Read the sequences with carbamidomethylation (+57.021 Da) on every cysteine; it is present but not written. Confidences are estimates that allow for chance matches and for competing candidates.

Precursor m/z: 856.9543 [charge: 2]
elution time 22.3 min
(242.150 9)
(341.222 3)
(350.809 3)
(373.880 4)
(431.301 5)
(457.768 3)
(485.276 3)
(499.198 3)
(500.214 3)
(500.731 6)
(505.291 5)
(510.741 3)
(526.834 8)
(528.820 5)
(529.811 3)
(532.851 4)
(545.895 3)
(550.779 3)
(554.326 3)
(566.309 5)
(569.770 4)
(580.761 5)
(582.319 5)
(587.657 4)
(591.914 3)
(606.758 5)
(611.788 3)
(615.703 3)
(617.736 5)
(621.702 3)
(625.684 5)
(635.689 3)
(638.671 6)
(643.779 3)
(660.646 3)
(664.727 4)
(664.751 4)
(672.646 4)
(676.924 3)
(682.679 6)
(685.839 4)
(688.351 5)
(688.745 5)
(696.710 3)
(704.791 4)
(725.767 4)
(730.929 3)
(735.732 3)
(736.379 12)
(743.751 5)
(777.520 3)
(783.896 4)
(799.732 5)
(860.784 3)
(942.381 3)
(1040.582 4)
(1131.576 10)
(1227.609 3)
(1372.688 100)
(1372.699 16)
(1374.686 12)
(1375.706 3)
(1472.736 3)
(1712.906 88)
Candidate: AAVVPGSPCTNLDKGVK
Confidence: 0.90
Other candidates: n/a
Modifications: only the fixed ones
Theoretical neutral mass: 1711.8927 Da
Cleavages seen: 5 of 16
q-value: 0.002
Organism: Caulobacter vibrioides
Precursor neutral mass: 1711.894 Da
Residues the ladder does not order: A1-V3, P5-S7, P8-D13, K14-V16
Assigned peaks:
(242.150 9) (b3)
(341.222 3) (b4)
(350.809 3) (?)
(373.880 4) (?)
(431.301 5) (y4)
(457.768 3) (?)
(485.276 3) (?)
(499.198 3) (int(PGSPC))
(500.214 3) (?)
(500.731 6) (?)
(505.291 5) (?)
(510.741 3) (?)
(526.834 8) (?)
(528.820 5) (?)
(529.811 3) (?)
(532.851 4) (?)
(545.895 3) (?)
(550.779 3) (?)
(554.326 3) (a7)
(566.309 5) (?)
(569.770 4) (?)
(580.761 5) (?)
(582.319 5) (b7)
(587.657 4) (?)
(591.914 3) (?)
(606.758 5) (?)
(611.788 3) (?)
(615.703 3) (?)
(617.736 5) (?)
(621.702 3) (?)
(625.684 5) (?)
(635.689 3) (?)
(638.671 6) (?)
(643.779 3) (?)
(660.646 3) (?)
(664.727 4) (?)
(664.751 4) (?)
(672.646 4) (?)
(676.924 3) (?)
(682.679 6) (?)
(685.839 4) (?)
(688.351 5) (?)
(688.745 5) (?)
(696.710 3) (?)
(704.791 4) (?)
(725.767 4) (?)
(730.929 3) (?)
(735.732 3) (?)
(736.379 12) (y14 2+)
(743.751 5) (?)
(777.520 3) (?)
(783.896 4) (b16 2+)
(799.732 5) (?)
(860.784 3) (?)
(942.381 3) (?)
(1040.582 4) (?)
(1131.576 10) (y10)
(1227.609 3) (?)
(1372.688 100) (y13)
(1372.699 16) (?)
(1374.686 12) (?)
(1375.706 3) (?)
(1472.736 3) (?)
(1712.906 88) (p)

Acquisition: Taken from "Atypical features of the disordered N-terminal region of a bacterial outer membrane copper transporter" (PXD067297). Origin (species): Caulobacter vibrioides NA1000. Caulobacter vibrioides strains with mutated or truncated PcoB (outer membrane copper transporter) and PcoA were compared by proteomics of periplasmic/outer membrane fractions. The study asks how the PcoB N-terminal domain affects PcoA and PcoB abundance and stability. Enzyme: trypsin. Recorded on timsTOF Pro.